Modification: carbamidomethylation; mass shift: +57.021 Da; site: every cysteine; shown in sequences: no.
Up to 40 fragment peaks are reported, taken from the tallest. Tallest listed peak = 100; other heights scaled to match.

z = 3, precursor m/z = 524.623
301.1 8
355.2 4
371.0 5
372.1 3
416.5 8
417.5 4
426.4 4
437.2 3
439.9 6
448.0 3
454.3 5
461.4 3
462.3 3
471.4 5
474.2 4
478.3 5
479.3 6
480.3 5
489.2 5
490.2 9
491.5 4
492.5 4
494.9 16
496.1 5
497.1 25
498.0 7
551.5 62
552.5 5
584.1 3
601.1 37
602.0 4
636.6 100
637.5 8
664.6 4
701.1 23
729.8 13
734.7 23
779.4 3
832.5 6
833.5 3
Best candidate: NGEAVIRPYTPINK (99%)
PTMs: none
Molecular formula: C70H114N20O21
Calculated mass: 1570.8467 Da
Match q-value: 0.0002
Protein: NADH-cytochrome b5 reductase (TCDM_02568, V5BVT5)
Protein positions: 82-95
Stretches of unproven order: V5-I6, P8-K14
Assignments:
- y11²⁺, 636.6
- y9²⁺ or b10²⁺, 551.5
- y10²⁺, 601.1
- y12²⁺, 701.1
- y8²⁺, 494.9
- y13²⁺, 729.8
- b3, 301.1
- y7, 832.5
- b4-NH3, 355.2
- y7 iso1, 833.5

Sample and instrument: Organism(s): Trypanosoma cruzi Dm28c. Sample details: strain: Dm28c; genotype: wild type. Digested with trypsin. The measurements were made on LTQ Orbitrap XL ETD. Fragment masses are of low resolution, good to about 0.5 m/z.